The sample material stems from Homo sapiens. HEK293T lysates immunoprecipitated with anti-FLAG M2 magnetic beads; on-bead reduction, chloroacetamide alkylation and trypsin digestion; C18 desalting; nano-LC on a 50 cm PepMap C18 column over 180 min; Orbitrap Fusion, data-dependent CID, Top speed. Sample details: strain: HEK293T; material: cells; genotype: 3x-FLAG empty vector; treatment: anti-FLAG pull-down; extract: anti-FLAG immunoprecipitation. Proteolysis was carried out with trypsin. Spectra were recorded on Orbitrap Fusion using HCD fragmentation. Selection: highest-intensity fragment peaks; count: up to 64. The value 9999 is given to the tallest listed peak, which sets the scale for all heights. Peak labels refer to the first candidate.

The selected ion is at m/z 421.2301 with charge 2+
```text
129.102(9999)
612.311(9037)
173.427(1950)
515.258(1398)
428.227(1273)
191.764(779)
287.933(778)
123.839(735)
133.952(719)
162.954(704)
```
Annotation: 428.227 [y4], 515.258 [y5], 612.311 [y6], 129.102 [y1-H2O]
Candidates, best first:
- TKPSHGSK, good
PTMs: none | Chemical formula: C35H60N12O12 | Precursor error: +0.3 ppm | Explained intensity: 79% | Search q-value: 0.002 | From protein: Protein ENL (MLLT1, Q03111) | Location: 175-182